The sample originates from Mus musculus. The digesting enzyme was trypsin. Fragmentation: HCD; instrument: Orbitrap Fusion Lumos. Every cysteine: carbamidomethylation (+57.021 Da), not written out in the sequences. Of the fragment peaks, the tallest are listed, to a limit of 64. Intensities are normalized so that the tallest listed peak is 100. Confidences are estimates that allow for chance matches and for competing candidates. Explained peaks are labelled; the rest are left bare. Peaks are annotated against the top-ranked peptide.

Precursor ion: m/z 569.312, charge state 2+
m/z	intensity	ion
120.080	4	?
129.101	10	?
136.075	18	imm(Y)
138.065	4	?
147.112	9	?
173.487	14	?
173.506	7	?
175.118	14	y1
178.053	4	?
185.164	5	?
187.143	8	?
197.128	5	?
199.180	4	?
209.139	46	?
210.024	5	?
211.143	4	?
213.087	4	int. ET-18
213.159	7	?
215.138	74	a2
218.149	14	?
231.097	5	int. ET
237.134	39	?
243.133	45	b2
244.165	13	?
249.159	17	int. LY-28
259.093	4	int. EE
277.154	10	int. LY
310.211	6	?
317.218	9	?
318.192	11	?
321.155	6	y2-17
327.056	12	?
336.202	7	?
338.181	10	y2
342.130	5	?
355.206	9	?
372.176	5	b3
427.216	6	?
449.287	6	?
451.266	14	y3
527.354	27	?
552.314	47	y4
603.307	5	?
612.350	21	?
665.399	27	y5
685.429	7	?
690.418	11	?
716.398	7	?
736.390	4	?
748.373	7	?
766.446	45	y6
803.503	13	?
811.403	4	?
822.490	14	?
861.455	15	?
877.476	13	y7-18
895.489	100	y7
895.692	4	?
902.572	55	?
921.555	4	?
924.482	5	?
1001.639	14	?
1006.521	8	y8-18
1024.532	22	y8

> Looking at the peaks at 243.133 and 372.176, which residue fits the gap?
A difference of 129.043 is observed; it matches glutamate (E), residue mass 129.043.

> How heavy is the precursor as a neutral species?
It comes to 1136.609 Da, via (m/z − 1.00728) × 2.

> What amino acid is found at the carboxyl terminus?
Arginine, written R.

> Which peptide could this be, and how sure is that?
#1 LEETLTLYR - 0.99
Looks chimeric with: HVVLYPLVAK, 2+, precursor 569.85. Ions: y1 147.112, y2 218.149, b2 237.134, y3 317.218, b3 336.202, b4 449.287, y5 527.354, b5 612.350, y6 690.418, y7 803.503, b7 822.490, y8 902.572, b8 921.555, y9 1001.639